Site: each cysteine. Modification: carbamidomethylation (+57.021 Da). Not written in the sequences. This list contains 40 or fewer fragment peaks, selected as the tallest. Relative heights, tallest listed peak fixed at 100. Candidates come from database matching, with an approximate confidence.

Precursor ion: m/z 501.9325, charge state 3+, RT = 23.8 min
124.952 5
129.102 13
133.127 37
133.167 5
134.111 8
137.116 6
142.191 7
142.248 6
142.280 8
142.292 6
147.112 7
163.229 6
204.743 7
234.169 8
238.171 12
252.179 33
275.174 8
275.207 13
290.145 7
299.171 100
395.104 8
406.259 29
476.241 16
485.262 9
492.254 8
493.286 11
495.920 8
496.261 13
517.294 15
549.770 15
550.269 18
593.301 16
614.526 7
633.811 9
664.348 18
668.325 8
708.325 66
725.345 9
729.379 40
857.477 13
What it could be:
1) AR[Label:13C(6)]EETDK[Label:2H(4)]EEPASK[Label:2H(4)] (prob. 0.99)
Molecular formula: C54[13C]6H92[2H]8N18O26
Calculated mass: 1502.7760 Da
Matched intensity: 46%
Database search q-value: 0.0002
Protein: Lupus La protein (SSB, P05455)
Species: Homo sapiens
Observed mass: 1502.776 Da
Order taken from the database: A1-R2, P10-A11, S12-K13
Annotated peaks: y(2) 238.171, y(4) 406.259, y(6) 664.348, b(2) 234.169, b(4) 492.254, b(5) 593.301, b(6) 708.325, b(9)^2+ 549.770, b(11)^2+ 633.811, y(1)-H2O 133.127, y(1)-NH3 134.111, y(5)-H2O 517.294, b(8)-H2O^2+ 476.241, b(12)-H2O^2+ 668.325, parent-NH3^3+ 496.261, b(9)^2+ isotope 550.269

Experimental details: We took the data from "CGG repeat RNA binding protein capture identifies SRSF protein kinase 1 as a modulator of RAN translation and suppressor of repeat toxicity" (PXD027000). Source organism: Homo sapiens. Recorded for this sample: strain: HEK293T; material: cells; extract: FLAG pull-down of PP7-tagged RNA. Cleavage enzyme: trypsin. Instrument: Orbitrap Fusion (fragmentation by HCD).